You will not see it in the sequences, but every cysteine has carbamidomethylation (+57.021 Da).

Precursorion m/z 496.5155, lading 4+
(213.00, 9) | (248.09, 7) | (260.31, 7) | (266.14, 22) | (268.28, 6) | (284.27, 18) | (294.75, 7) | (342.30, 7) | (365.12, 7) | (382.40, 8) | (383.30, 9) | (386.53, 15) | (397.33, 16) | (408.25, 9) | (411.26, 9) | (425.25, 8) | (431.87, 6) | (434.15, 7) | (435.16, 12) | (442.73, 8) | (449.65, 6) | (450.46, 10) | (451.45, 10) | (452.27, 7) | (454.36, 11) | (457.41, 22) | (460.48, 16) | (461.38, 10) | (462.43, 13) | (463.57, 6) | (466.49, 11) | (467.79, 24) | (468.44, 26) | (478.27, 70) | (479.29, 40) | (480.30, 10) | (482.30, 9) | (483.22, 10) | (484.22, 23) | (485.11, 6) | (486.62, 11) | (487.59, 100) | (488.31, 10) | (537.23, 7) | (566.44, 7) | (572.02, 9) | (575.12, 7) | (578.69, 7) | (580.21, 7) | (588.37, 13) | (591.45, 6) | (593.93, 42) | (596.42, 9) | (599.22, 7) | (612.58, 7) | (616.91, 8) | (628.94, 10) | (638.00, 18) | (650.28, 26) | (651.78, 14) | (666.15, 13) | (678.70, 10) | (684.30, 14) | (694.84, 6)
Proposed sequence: DK[+8.0142]NDDIVHQILTEGLEK[+8.0142] [very strong]
PTMs: a heavy SILAC label on K2 and a heavy SILAC label on K17
Formula: C72[13C]12H139N19[15N]4O31
Theoretical neutral mass: 1982.0291 Da
Precursor error: +1.9 ppm
Bonds covered: 8 of 16
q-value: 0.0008
Ions assigned:
y2	284.27
y3	397.33
y4	454.36
y6	684.30
y10++	588.37
y11++	638.00
b5	596.42
b10++	593.93

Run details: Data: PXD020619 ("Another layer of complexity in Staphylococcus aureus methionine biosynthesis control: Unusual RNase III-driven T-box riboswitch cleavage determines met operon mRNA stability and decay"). The biological material was derived from Staphylococcus aureus subsp. aureus str. Newman. The digestion used trypsin. Fragmentation | CID. Fragment m/z values are accurate only to about 0.5.